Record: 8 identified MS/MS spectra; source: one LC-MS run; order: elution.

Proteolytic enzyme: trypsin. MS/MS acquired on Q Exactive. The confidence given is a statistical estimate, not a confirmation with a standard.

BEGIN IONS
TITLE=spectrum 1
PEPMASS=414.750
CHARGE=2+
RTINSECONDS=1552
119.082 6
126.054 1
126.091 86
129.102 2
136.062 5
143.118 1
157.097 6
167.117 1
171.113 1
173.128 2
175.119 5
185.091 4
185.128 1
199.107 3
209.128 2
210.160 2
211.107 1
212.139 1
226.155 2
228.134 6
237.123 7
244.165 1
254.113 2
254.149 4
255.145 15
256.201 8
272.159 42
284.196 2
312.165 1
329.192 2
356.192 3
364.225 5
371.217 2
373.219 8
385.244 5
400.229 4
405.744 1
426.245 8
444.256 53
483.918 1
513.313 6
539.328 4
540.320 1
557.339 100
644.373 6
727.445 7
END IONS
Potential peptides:
  TLGIATPR	0.98
Molecular formula: C36H65N11O11
Intensity explained: 38%
Backbone bonds with an ion: 5 of 7
Order not fixed by the main ion series: L2-G3, T6-P7
Explained peaks: LG-28 internal (143.118); LG internal (171.113); y1 (175.119); IA internal (185.128); TP internal (199.107); a3 (244.165); b3-18 (254.149); y2-17 (255.145); b3 (272.159); LGI internal (284.196); y3-17 (356.192); y7^2+ (364.225); y3 (373.219); b4 (385.244); precursor-18^2+ (405.744); y4-18 (426.245); y4 (444.256); y7 (727.445)

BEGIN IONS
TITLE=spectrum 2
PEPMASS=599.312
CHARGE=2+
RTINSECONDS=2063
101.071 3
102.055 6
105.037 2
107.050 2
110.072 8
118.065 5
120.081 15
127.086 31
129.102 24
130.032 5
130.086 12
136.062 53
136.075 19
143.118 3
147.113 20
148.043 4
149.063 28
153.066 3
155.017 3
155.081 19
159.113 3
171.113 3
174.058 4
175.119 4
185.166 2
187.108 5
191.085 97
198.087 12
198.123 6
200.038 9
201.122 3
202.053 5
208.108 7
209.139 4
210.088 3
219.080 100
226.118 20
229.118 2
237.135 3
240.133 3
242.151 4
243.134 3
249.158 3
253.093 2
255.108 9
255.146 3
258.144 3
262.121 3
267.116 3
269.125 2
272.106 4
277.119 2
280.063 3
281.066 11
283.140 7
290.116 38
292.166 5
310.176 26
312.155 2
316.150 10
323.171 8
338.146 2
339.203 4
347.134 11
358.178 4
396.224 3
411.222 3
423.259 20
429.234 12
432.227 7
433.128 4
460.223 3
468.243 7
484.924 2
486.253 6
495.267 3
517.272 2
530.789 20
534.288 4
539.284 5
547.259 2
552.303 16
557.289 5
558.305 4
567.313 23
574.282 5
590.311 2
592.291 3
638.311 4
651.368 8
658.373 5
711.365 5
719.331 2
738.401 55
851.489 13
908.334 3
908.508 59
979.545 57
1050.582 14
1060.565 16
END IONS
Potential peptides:
  M(ox)AAGISVELYK	0.99
Molecular formula: C53H88N12O17S
Intensity explained: 67%
Backbone bonds with an ion: 10 of 10
Order not fixed by the main ion series: none
Explained peaks: imm(E) (102.055); y1-18 (129.102); y1-17 (130.086); imm(Y) (136.075); GI-28 internal (143.118); y1 (147.113); b2-64 (155.081); SV-28 internal (159.113); GI internal (171.113); SV internal (187.108); a2 (191.085); IS internal (201.122); b2 (219.080); b3-64 (226.118); VE internal (229.118); GIS-18 internal (240.133); AGI internal (242.151); EL internal (243.134); GIS internal (258.144); a3 (262.121); b3-18 (272.106); b4-64 (283.140); b3 (290.116); y2-18 (292.166); y2 (310.176); SVE internal (316.150); b4 (347.134); b5-64 (396.224); y3 (423.259); ISVE internal (429.234); a5 (432.227); b5 (460.223); y4-18 (534.288); b6 (547.259); y4 (552.303); precursor-64^2+ (567.313); precursor-18^2+ (590.311); y5 (651.368); b8-64 (711.365); y6 (738.401); y7 (851.489); y8 (908.508); y9 (979.545); y10 (1050.582)

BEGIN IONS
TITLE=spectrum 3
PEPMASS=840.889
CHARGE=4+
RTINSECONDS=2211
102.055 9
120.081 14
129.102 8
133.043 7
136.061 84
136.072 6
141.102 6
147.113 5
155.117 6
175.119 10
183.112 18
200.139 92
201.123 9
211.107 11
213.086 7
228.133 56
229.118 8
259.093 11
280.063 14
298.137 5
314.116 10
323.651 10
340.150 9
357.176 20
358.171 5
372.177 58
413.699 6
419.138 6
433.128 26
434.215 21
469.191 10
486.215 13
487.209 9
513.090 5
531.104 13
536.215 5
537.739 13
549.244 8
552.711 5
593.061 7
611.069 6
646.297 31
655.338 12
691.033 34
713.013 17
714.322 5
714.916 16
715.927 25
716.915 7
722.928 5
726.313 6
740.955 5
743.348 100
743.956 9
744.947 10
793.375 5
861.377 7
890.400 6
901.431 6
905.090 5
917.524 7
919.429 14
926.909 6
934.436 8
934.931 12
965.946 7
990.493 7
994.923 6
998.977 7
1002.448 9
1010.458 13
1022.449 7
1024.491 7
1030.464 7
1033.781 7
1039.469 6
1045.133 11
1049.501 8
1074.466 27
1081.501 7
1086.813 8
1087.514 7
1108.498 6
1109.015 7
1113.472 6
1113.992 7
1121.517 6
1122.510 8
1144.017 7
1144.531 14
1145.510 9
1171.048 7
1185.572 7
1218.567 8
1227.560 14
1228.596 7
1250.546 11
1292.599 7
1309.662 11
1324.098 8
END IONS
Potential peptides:
  NLEEVEFC(cam)VEDKPGIHFTAAPSM(ox)PPDVC(cam)R	0.98
Molecular formula: C145H222N38O48S3
Intensity explained: 51%
Backbone bonds with an ion: 14 of 28
Order not fixed by the main ion series: N1-L2, V5-E6, F7-D11, P13-A19, P21-S22, V27-C28
Explained peaks: imm(E) (102.055); imm(F) (120.081); imm(C(cam)) (133.043); y1 (175.119); a2 (200.139); EV-28 internal (201.123); b2-17 (211.107); PD internal (213.086); b2 (228.133); EV internal (229.118); EE internal (259.093); y5^2+ (323.651); b3-17 (340.150); b3 (357.176); y6^2+ (372.177); y3 (434.215); b4-17 (469.191); b4 (486.215); VEFC(cam) internal (536.215); y9^2+ (537.739); y4 (549.244); y5 (646.297); b6 (714.322); y6-17 (726.313); y6 (743.348); y7 (890.400); y17^2+ (934.931); y18-17^2+ (990.493); y18^2+ (998.977); y27^3+ (1045.133); y9 (1074.466); y10-64 (1081.501); b19^2+ (1108.498); b20^2+ (1144.017); y10 (1145.510); b22-17^2+ (1227.560); y23^2+ (1324.098)

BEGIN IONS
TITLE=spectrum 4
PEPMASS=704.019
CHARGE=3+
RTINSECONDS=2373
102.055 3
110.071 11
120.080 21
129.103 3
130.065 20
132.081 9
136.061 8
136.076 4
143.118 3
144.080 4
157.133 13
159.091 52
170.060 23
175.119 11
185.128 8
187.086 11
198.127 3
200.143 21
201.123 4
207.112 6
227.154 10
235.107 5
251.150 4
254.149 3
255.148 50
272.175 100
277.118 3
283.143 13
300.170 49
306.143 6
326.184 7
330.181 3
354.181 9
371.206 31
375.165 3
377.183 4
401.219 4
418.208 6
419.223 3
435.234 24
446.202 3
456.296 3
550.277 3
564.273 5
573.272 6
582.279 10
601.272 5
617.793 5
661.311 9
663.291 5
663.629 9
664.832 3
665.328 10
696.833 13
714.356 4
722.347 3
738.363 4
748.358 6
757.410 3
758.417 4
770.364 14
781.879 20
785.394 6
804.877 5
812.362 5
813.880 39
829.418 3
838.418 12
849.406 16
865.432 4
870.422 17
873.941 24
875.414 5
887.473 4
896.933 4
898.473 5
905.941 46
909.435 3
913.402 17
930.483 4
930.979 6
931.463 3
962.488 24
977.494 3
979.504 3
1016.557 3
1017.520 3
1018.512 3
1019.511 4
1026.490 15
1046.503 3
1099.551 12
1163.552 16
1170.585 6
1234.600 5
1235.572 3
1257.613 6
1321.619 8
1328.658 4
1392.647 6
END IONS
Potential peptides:
  WLAISFASAHLTM(ox)TEPYR	0.99
Molecular formula: C97H144N24O27S
Intensity explained: 71%
Backbone bonds with an ion: 16 of 17
Order not fixed by the main ion series: P16-Y17
Explained peaks: imm(E) (102.055); imm(H) (110.071); imm(F) (120.080); imm(Y) (136.076); LA-28 internal (157.133); imm(W) (159.091); y1 (175.119); LA internal (185.128); IS internal (201.123); SF-28 internal (207.112); SF internal (235.107); HL internal (251.150); a2 (272.175); b2 (300.170); SFA internal (306.143); b3 (371.206); FASA internal (377.183); y3-17 (418.208); y3 (435.234); y9-64^2+ (550.277); y4 (564.273); y9-18^2+ (573.272); y9^2+ (582.279); y10^2+ (617.793); y11^2+ (661.311); y12-64^2+ (664.832); y5 (665.328); y12^2+ (696.833); b13-18^2+ (714.356); y13-64^2+ (738.363); y6-64 (748.358); y13^2+ (770.364); y14-64^2+ (781.879); y14-18^2+ (804.877); y6 (812.362); y14^2+ (813.880); b15^2+ (838.418); y7-64 (849.406); y15^2+ (870.422); y16-64^2+ (873.941); y16-18^2+ (896.933); y16^2+ (905.941); y7 (913.402); y17-64^2+ (930.483); y17-64^2+ M+1 (930.979); y17^2+ (962.488); y8 (1026.490); y9-64 (1099.551); y9 (1163.552); y10-64 (1170.585); y10 (1234.600); y11-64 (1257.613); y11 (1321.619); y12-64 (1328.658); y12 (1392.647)

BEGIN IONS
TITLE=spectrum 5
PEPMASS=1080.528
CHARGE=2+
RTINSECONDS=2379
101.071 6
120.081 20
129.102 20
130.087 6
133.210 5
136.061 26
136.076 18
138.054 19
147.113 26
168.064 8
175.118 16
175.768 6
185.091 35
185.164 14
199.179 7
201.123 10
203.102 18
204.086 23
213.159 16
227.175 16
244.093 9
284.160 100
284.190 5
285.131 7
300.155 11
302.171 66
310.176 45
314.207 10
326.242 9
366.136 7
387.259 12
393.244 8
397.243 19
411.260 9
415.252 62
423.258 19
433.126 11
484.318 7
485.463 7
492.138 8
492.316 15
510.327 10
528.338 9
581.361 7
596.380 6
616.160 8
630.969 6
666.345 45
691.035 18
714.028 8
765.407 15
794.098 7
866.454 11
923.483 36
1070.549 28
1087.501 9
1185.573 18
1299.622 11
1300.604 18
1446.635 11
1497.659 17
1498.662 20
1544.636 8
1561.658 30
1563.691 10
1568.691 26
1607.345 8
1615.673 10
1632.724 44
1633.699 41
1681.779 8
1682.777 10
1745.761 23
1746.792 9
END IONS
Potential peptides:
  TTVLLADM(ox)NDFGTVNEIYK	0.99
Molecular formula: C95H150N22O33S
Intensity explained: 67%
Backbone bonds with an ion: 16 of 18
Order not fixed by the main ion series: N15-E16
Explained peaks: imm(F) (120.081); y1-18 (129.102); y1-17 (130.087); imm(Y) (136.076); y1 (147.113); b2-18 (185.091); VL-28 internal (185.164); LL-28 internal (199.179); TV internal (201.123); b2 (203.102); VL internal (213.159); LL internal (227.175); NE internal (244.093); b3-18 (284.160); LAD internal (300.155); b3 (302.171); y2 (310.176); TVL internal (314.207); VLL internal (326.242); a4 (387.259); b4-18 (397.243); b4 (415.252); y3 (423.258); DM(ox)ND internal (492.138); b5-18 (510.327); b5 (528.338); b6-18 (581.361); y5 (666.345); y6 (765.407); y7 (866.454); y8 (923.483); y9 (1070.549); y10 (1185.573); y11 (1299.622); y12 (1446.635); y13-17 (1544.636); y13 (1561.658); y14-17 (1615.673); y14 (1632.724)

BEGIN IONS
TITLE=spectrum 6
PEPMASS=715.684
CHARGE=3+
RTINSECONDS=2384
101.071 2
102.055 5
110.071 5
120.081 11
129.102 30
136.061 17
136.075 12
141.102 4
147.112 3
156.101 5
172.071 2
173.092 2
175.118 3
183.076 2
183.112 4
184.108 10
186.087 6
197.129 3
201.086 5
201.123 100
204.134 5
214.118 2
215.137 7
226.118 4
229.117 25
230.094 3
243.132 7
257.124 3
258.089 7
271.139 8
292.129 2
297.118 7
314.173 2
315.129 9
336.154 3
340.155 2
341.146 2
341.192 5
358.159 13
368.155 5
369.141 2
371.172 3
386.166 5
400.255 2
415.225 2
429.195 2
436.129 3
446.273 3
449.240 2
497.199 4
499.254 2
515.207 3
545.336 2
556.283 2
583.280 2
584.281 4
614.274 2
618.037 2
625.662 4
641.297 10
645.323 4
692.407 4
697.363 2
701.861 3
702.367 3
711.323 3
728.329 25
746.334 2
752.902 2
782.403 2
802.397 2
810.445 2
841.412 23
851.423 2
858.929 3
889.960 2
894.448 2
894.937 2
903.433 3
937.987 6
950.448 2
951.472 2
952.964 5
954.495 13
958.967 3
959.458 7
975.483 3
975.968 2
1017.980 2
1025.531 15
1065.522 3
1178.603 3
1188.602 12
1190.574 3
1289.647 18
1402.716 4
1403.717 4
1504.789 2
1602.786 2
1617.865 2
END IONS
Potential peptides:
  DIEANAEITYAIISGNEHGK	0.99
Molecular formula: C92H145N25O34
Intensity explained: 67%
Backbone bonds with an ion: 16 of 19
Order not fixed by the main ion series: D1-I2, N5-A6, N16-E17
Explained peaks: imm(E) (102.055); imm(H) (110.071); y1-18 (129.102); imm(Y) (136.075); y1 (147.112); GN internal (172.071); EA-28 internal (173.092); EA-18 internal (183.076); AN internal (186.087); IT-18 internal (197.129); EA internal (201.086); a2 (201.123); y2 (204.134); IT internal (215.137); b2 (229.117); IE internal (243.132); ANA internal (257.124); EAN-18 internal (297.118); EAN internal (315.129); TYA internal (336.154); y3 (341.192); b3 (358.159); EANA internal (386.166); b4 (429.195); ITYA internal (449.240); y5 (584.281); b6 (614.274); y6 (641.297); y12^2+ (645.323); y13^2+ (701.861); y13^2+ M+1 (702.367); y7 (728.329); y8 (841.412); y16^2+ (858.929); y17^2+ (894.448); y18-17^2+ (950.448); y9 (954.495); y18^2+ (958.967); y10 (1025.531); y11 (1188.602); y12 (1289.647); y13 (1402.716); y13 M+1 (1403.717)

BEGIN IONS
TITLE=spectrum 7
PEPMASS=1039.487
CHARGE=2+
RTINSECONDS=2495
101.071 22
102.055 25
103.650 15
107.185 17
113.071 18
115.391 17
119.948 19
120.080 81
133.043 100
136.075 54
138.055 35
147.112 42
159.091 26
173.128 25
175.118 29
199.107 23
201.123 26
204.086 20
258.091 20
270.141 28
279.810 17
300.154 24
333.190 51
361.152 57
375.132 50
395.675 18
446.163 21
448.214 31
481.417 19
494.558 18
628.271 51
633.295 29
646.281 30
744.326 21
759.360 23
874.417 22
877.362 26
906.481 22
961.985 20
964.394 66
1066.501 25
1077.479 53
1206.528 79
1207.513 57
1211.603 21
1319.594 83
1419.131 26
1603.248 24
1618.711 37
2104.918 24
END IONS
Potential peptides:
  SLC(cam)VDALIELSDENADWK	0.99
Molecular formula: C89H140N22O33S
Intensity explained: 54%
Backbone bonds with an ion: 12 of 17
Order not fixed by the main ion series: S1-L2, V4-A6, D12-E13, N14-A15
Explained peaks: imm(E) (102.055); imm(C(cam)) (133.043); y1 (147.112); imm(W) (159.091); a2 (173.128); b2 (201.123); DAL internal (300.154); y2 (333.190); b3 (361.152); C(cam)VD internal (375.132); y3 (448.214); b6-18 (628.271); y5 (633.295); b6 (646.281); y6-18 (744.326); b7 (759.360); y7 (877.362); y8 (964.394); y9 (1077.479); y10 (1206.528); y11 (1319.594)

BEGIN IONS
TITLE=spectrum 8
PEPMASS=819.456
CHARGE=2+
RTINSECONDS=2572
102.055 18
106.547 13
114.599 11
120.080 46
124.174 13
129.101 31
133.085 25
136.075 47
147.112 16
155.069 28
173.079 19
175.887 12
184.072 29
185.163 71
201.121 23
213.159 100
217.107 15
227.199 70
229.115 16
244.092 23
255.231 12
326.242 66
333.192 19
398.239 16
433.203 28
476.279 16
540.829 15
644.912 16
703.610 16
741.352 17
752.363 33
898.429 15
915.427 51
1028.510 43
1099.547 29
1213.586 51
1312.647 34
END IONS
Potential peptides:
  LVLVNALYFSGQWK	0.99
Molecular formula: C80H120N18O19
Intensity explained: 59%
Backbone bonds with an ion: 9 of 13
Order not fixed by the main ion series: L1-V2, F9-Q12
Explained peaks: imm(F) (120.080); y1-18 (129.101); imm(Y) (136.075); y1 (147.112); a2 (185.163); b2 (213.159); b3 (326.242); y2 (333.192); LVNA internal (398.239); y6 (752.363); y7 (915.427); y8 (1028.510); y9 (1099.547); y10 (1213.586); y11 (1312.647)